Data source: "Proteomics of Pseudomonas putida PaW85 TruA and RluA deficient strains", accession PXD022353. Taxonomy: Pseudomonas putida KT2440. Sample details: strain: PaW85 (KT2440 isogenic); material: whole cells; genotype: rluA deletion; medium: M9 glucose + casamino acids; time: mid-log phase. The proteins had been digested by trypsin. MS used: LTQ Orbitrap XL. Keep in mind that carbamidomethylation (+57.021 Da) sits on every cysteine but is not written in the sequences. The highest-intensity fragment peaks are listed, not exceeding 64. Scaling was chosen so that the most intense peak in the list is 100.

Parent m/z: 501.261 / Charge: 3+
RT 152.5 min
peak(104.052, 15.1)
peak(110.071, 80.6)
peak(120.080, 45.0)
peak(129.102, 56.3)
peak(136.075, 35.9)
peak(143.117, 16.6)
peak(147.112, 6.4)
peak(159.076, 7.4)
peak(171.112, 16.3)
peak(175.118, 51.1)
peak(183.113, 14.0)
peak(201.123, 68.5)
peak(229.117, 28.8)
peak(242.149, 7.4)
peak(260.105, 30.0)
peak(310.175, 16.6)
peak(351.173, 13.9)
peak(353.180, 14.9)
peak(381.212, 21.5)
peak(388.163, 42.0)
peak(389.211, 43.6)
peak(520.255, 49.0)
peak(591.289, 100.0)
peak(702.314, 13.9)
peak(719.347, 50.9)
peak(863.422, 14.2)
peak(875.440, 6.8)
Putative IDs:
  EVVAVEGVQAMVDR (confidence 99%)
Mods: none; Elemental formula: C63H108N18O22S; Monoisotopic mass: 1500.7606 Da; Protein: 23S rRNA (uracil(1939)-C(5))-methyltransferase RlmD (rlmD, Q88MB9); Neutral mass: 1500.761 Da; Stretches of unproven order: E1-V2, V3-E6, G7-V8, V12-D13
Annotation: 591.289 = y5, 201.123 = a2, 175.118 = y1, 719.347 = y6, 520.255 = y4, 389.211 = y3, 229.117 = b2, 381.212 = b4-H2O, 310.175 = b3-H2O, 143.117 = int(VA-CO), 171.112 = int(VA), 104.052 = imm(M), 351.173 = y6-H2O++, 702.314 = y6-NH3, 875.440 = y8